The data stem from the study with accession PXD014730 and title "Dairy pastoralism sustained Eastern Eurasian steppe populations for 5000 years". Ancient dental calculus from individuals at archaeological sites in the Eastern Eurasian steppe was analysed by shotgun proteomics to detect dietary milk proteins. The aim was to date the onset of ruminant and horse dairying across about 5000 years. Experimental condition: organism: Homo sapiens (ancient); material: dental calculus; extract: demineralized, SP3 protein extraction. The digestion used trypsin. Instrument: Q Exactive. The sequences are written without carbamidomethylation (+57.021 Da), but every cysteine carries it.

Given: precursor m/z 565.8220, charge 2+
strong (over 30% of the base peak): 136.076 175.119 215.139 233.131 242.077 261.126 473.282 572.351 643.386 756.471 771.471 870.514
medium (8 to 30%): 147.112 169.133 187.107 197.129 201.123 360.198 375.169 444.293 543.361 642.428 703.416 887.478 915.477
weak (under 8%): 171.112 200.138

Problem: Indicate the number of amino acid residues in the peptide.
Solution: Its length is 10 residues.

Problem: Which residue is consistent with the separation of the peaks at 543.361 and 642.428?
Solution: Observed difference: 99.067. Matching residue: valine (V). Residue mass: 99.068.

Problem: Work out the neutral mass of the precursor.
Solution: 1129.629 Da, obtained as 2 × (m/z − 1.00728).

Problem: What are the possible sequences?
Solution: M[+15.9949]INNVVLVGR (confidence 99%)

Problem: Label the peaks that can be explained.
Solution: y1 at 175.12, b2-CH4SO at 197.13, a2 at 233.13, b2 at 261.13, b3 at 375.17, y4 at 444.29, y5 at 543.36, y6 at 642.43, y7 at 756.47, y8 at 870.51

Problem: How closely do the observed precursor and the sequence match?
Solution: The error is +1.5 ppm relative to the theoretical m/z of 565.8212.

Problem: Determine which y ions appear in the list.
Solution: y1, y4, y5, y6, y7 and y8.

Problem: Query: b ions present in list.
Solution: b2 and b3.

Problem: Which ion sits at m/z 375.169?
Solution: Identity of m/z 375.169: b3 - the first 3 residues (MIN), charge 1+.